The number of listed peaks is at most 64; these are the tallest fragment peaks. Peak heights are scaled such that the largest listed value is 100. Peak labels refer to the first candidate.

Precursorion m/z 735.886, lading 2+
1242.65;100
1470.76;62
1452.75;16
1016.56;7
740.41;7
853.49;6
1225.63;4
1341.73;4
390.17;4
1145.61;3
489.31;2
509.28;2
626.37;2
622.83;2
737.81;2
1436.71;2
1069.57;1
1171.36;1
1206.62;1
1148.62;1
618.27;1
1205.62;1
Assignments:
mz,ion
390.17,int PEY
489.31,y4
618.27,b5
626.37,y5
740.41,y6
853.49,y7
1016.56,y8
1145.61,y9
1225.63,y10-NH3
1242.65,y10
1341.73,y11
1470.76,p
Call: EVPEYLNHVSKR
Probability correct: 0.99
Modified residues: none
Formula: C65H103N19O20
Calculated monoisotopic mass: 1469.7627 Da
Explained intensity: 87%
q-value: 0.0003
Protein: Cullin-4A (CUL4A, Q13619)
Position in protein: 255-266
Order taken from the database: V9-R12

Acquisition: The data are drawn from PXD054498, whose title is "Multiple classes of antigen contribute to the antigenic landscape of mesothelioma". The sample analysed here came from Homo sapiens. Digestion protocol: none (no protease). Acquired on Bruker Daltonics timsTOF series.